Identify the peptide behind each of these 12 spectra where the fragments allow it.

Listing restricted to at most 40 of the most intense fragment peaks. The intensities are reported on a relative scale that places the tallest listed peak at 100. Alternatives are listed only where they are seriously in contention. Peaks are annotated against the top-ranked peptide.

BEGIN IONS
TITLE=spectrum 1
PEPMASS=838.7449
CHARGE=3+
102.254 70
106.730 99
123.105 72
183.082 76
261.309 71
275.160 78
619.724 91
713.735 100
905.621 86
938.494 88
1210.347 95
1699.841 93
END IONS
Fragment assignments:
y5++	275.160
Candidate peptides: {"RVTSAASEEETEGFISDRGGLFR": "25%"}

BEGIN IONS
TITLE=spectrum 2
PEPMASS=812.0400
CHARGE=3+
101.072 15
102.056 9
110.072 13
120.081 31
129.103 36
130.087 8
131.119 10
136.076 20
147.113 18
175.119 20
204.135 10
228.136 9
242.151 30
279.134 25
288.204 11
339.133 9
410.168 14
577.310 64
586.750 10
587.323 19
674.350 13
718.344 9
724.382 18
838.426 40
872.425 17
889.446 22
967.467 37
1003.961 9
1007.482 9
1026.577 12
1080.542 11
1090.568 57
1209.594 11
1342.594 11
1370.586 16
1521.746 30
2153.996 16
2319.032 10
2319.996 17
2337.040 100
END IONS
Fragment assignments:
imm(Q)	101.072
imm(E)	102.056
imm(F)	120.081
y1-H2O+	129.103
y1-NH3+	130.087
imm(Y)	136.076
y1+	147.113
y2+	204.135
b2+	242.151
y6+	587.323
y7+	674.350
y9+	889.446
Candidate peptides: {"LQYSFFNDENTSVQSSPTNAGK": "90%"}
Error: -4.2 ppm | Bonds covered: 6 of 21 | Protein: Kinesin, putative (Tb11.02.0090, Q386R1) | Residues: 1185-1206 | Taxon: Trypanosoma brucei | Order not shown by the fragments: L1-Q2, Y3-V13, Q14-S15, P17-A20

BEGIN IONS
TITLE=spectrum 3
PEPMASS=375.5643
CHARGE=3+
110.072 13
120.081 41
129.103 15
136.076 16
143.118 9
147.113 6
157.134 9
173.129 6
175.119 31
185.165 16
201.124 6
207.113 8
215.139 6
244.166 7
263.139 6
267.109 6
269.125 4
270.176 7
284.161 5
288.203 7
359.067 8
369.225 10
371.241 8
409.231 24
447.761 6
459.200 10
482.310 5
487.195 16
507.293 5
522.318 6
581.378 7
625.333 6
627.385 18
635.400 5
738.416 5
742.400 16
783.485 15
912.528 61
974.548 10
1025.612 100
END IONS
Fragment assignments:
y1+	175.119
a2+	185.165
y2+	288.203
y7-H2O++	447.761
y5+	627.385
y6+	783.485
y7+	912.528
y8+	1025.612
Candidate peptides: {"VLERPEILR": "90%"}
Error: -0.2 ppm | Bonds covered: 6 of 8 | Protein: EF-hand domain-containing protein (Tb11.02.0170, Q386Q3) | Residues: 218-226 | Taxon: Trypanosoma brucei | Order not shown by the fragments: P5-I7

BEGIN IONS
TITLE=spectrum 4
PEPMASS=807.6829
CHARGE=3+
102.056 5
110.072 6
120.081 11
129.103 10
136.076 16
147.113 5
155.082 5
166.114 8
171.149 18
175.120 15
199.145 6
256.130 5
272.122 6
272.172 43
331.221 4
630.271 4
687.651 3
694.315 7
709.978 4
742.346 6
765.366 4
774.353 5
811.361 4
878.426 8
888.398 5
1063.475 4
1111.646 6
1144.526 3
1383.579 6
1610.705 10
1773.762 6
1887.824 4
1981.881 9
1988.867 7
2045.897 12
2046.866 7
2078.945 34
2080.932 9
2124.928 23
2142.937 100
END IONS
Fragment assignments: -
Candidate peptides: not identified

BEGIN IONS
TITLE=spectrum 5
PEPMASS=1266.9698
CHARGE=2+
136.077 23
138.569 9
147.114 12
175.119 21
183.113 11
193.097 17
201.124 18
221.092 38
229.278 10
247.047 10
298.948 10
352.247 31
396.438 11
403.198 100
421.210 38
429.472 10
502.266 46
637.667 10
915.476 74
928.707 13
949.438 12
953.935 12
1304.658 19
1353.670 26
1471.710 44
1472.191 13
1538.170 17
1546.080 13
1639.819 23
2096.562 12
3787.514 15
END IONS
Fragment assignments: -
Candidate peptides: not identified

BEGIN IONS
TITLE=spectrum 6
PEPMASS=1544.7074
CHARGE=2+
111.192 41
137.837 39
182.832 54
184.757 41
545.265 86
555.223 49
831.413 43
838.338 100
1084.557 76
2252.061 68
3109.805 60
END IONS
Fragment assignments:
y8+	831.413
b10+	1084.557
Candidate peptides: {"LGGDAELWKNSQGRDDVEGDDTVVNNDGL": "60%"}

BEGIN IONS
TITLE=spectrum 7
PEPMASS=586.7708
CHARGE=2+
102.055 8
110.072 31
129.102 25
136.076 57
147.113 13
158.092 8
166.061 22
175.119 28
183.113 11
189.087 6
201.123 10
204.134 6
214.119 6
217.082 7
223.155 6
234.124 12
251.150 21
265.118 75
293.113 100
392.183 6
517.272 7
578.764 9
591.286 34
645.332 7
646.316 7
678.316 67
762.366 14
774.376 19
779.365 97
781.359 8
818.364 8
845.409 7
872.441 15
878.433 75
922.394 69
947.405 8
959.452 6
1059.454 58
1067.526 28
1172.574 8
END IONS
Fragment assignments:
imm(E)	102.055
imm(H)	110.072
y1-NH3+	158.092
y1+	175.119
a2+	223.155
b2+	251.150
y6+	762.366
y7+	922.394
y8+	1059.454
Candidate peptides: {"IHC(cam)EESLER": "85%"}
Error: -1.8 ppm | Bonds covered: 4 of 8 | Protein: ribose-phosphate diphosphokinase (Tb10.6k15.0970, Q38A32) | Residues: 326-334 | Taxon: Trypanosoma brucei | Order not shown by the fragments: E4-E8

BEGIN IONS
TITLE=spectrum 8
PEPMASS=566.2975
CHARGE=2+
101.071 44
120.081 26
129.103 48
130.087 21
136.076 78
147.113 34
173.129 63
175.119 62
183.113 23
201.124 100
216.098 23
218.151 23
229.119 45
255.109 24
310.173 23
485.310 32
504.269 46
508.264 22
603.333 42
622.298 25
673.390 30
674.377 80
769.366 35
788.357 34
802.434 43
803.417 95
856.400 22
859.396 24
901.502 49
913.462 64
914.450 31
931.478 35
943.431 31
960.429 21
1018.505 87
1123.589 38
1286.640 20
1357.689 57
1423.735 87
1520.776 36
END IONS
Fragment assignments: -
Candidate peptides: unidentified

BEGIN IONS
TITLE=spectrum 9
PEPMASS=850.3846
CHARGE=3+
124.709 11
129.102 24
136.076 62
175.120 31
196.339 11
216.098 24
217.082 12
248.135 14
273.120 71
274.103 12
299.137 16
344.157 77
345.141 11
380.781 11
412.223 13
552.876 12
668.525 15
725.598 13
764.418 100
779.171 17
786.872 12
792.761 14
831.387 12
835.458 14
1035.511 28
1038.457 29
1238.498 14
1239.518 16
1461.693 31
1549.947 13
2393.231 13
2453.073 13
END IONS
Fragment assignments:
y1+	175.120
int(QS)	216.098
b3+	273.120
b4+	344.157
y6+	764.418
y14-H2O++	786.872
y7+	835.458
y19-NH3++	1038.457
y13+	1461.693
Candidate peptides: {"SANALQSDGDEPEAEAEAPVQHQR": "90%"}
Error: -4.2 ppm | Bonds covered: 6 of 23 | Protein: Flagellar attachment zone protein 1 conserved domain-containing protein (Tb03.27F10.360, Q57WY4) | Residues: 35-58 | Taxon: Trypanosoma brucei | Order not shown by the fragments: S1-N3, L5-E11, P12-E17, P19-Q23

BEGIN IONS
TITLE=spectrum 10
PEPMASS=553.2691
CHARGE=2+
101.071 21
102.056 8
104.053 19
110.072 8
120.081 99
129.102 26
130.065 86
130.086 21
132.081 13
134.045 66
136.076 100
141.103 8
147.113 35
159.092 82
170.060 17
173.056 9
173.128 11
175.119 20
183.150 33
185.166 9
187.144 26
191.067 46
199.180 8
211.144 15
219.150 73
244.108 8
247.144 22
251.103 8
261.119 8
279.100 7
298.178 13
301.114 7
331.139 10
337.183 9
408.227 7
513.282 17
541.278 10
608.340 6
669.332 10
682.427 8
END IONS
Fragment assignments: -
Candidate peptides: no confident match

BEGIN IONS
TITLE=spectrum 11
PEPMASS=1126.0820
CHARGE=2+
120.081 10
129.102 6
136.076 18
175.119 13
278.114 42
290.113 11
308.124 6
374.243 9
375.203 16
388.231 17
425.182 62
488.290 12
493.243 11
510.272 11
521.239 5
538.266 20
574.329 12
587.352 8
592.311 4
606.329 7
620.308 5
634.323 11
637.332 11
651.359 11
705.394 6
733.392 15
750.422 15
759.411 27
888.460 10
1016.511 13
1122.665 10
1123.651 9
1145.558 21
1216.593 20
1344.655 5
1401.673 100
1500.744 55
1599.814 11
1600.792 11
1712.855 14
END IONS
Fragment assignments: -
Candidate peptides: not identified

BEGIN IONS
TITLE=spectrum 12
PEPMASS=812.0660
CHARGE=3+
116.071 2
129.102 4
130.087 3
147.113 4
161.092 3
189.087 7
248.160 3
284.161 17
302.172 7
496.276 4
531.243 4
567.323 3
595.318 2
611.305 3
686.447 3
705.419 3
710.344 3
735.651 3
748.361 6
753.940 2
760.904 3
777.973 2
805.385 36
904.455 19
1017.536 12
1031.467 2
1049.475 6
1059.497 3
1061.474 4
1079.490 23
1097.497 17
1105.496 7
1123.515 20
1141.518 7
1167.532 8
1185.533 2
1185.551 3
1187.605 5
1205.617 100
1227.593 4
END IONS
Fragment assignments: -
Candidate peptides: not identified

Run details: Sampled organism(s): Trypanosoma brucei. The enzyme used for digestion was trypsin. Note that the instrument was Q Exactive. Processing: isotope clusters collapsed and converted to charge 1; other peaks left as measured.